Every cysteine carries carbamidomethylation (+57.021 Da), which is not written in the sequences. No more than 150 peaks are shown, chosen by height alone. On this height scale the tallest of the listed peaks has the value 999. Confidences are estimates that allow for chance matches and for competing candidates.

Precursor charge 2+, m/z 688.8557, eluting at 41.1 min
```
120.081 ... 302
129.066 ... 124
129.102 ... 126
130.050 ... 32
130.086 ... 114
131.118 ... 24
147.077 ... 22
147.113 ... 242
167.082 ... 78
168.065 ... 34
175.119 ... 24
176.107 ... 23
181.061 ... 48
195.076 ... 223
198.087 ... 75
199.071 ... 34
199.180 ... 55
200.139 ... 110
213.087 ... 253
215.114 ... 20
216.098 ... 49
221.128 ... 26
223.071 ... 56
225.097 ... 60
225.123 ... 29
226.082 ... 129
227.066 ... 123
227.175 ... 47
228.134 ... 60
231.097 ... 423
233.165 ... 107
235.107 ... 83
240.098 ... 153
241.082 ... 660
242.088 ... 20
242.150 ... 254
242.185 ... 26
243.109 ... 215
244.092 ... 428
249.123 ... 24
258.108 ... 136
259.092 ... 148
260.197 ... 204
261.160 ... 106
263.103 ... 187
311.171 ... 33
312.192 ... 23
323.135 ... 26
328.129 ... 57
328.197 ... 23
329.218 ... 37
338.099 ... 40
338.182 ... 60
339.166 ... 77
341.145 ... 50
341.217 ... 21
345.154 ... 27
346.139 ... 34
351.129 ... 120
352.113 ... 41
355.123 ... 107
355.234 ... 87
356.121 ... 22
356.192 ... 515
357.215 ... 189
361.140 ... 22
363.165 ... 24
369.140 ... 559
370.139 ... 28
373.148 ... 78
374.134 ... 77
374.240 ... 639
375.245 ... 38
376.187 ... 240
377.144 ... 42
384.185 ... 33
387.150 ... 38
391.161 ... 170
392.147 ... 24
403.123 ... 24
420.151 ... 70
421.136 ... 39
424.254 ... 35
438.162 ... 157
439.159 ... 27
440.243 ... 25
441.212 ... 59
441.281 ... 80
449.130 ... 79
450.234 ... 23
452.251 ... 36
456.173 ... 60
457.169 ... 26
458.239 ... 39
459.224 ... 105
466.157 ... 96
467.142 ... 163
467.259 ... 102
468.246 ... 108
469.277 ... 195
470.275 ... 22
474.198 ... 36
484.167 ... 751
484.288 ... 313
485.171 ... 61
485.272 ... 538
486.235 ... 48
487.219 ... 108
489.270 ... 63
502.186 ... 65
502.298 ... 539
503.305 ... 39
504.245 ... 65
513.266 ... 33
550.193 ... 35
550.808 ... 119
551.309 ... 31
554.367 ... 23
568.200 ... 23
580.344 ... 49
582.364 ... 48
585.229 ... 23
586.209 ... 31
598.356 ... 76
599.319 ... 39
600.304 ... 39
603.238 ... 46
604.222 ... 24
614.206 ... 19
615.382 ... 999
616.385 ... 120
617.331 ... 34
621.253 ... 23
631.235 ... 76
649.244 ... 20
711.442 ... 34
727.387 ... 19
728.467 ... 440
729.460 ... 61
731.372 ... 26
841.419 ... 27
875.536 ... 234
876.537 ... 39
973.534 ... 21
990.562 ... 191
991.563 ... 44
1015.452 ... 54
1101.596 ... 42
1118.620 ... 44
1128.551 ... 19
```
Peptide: EEQDFIIQNLK - almost certain, 99%
Mods: none
Formula: C61H97N15O21
Mass error: -1.1 ppm
Matched intensity: 71%
Cleavages seen: 9 of 10
Matched peaks:
120.081,immonium F
129.102,y1-H2O
130.086,y1-NH3
147.113,y1
199.180,internal II-CO
200.139,internal NL-CO
215.114,internal QN-CO
216.098,internal QD-CO
227.175,internal II
228.134,internal NL
231.097,a2
233.165,internal FI-CO
235.107,internal DF-CO
240.098,internal EQ-H2O
241.082,b2-H2O
242.150,internal IQ
242.185,y2-H2O
243.109,internal QN
244.092,internal QD
258.108,internal EQ
259.092,b2
260.197,y2
261.160,internal FI
263.103,internal DF
355.234,internal IIQ
356.192,internal IQN
357.215,y3-NH3
369.140,b3-H2O
374.240,y3
375.245,y3 13C
376.187,internal DFI
387.150,b3
391.161,internal QDF
469.277,internal IIQN
484.167,b4-H2O
484.288,y4-H2O
485.171,b4-H2O 13C
485.272,y4-NH3
489.270,internal DFII
502.298,y4
503.305,y4 13C
504.245,internal QDFI
550.808,y9-H2O²⁺
551.309,y9-H2O²⁺ 13C
598.356,y5-NH3
615.382,y5
616.385,y5 13C
621.253,a5
631.235,b5-H2O
649.244,b5
711.442,y6-NH3
728.467,y6
875.536,y7
876.537,y7 13C
973.534,y8-NH3
990.562,y8
991.563,y8 13C
1101.596,y9-NH3
1118.620,y9

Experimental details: Recorded for this sample: run type: standard. Fragmentation was carried out by HCD. No biological sample was used; the peptides were synthesised.